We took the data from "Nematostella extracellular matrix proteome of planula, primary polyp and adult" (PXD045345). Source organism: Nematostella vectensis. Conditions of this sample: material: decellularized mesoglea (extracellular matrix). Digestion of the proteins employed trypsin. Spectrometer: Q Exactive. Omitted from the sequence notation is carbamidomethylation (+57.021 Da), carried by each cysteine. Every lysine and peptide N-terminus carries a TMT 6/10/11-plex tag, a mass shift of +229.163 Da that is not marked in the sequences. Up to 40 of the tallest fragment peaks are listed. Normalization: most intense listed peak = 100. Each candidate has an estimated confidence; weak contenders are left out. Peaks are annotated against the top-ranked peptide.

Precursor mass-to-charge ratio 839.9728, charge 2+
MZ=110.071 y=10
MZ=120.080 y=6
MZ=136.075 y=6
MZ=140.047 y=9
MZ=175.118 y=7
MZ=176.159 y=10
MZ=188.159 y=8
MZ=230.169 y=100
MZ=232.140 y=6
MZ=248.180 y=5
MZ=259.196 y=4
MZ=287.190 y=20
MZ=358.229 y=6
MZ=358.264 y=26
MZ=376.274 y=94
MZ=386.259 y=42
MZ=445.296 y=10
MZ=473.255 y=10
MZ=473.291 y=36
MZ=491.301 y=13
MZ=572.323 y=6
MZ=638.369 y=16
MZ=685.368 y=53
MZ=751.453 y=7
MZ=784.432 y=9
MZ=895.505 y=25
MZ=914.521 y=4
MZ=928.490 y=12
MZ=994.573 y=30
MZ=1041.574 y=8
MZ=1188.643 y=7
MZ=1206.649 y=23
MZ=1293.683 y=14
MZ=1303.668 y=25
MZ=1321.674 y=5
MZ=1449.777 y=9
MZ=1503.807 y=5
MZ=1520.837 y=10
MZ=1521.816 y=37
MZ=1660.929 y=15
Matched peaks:
  120.080 F immonium
  230.169 cleaved tag
  259.196 a_1
  287.190 b_1
  358.264 a_2
  376.274 y_1
  386.259 b_2
  445.296 a_3
  473.291 b_3
  491.301 y_2
  638.369 y_3
  685.368 b_5
  751.453 y_4
  784.432 b_6
  895.505 y_6
  928.490 b_8
  994.573 y_7
  1041.574 b_9
  1188.643 b_10
  1206.649 y_9
  1293.683 y_10
  1303.668 b_11
Candidate peptides:
* GVSPDVGSLFDK	very high, 99%
Calculated mass: 1677.9343 Da; Error: -2.0 ppm; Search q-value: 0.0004; Protein's organism: Nematostella vectensis; Measured neutral mass: 1677.931 Da